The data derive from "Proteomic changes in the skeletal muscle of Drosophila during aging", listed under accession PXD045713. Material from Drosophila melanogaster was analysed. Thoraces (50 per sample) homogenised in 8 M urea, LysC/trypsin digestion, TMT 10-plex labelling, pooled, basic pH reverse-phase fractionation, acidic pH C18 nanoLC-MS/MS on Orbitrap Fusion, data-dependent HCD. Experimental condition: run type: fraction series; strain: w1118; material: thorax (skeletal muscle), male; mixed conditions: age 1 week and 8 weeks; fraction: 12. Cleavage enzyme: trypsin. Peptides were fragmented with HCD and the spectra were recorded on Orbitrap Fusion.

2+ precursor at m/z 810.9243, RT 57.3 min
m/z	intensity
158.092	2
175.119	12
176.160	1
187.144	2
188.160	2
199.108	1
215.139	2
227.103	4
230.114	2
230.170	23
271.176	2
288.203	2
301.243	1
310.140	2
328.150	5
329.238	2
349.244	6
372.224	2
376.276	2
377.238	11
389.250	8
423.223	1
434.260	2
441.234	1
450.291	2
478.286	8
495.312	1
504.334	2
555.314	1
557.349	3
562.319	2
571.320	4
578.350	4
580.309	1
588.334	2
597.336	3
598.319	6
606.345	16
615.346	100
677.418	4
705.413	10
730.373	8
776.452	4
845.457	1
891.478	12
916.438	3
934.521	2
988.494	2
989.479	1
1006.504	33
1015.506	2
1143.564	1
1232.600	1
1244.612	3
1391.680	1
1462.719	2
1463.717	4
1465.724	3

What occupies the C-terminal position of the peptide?
Arginine (R)

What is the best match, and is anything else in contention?
[TMT6plex]-FTQVADDPETLR (99%)

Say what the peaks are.
mz,ion
158.092,y1-NH3
175.119,y1
187.144,internal TL-CO
199.108,internal PE-CO
215.139,internal TL
227.103,internal PE
230.114,internal TQ
230.170,whole tag
271.176,y2-NH3
288.203,y2
310.140,internal PET-H2O
328.150,internal PET
349.244,a1
372.224,y3-NH3
377.238,b1
389.250,y3
441.234,internal PETL
450.291,a2
478.286,b2
578.350,a3
588.334,b3-H2O
597.336,y5-H2O
598.319,y5-NH3
606.345,b3
615.346,y5
677.418,a4
705.413,b4
730.373,y6
776.452,b5
891.478,b6
916.438,y8
988.494,b7-H2O
989.479,b7-NH3
1006.504,b7
1015.506,y9
1143.564,y10
1232.600,b9
1244.612,y11

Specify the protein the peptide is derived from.
LIM and SH3 domain protein Lasp (Lasp, Q8I7C3), residues 97 to 108.

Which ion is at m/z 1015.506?
The ion y9 gives the peak at m/z 1015.506; it corresponds to the last 9 residues (VADDPETLR), charge 1+.

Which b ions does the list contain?
b1, b2, b3, b4, b5, b6, b7 and b9.

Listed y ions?
y1, y2, y3, y5, y6, y8, y9, y10 and y11.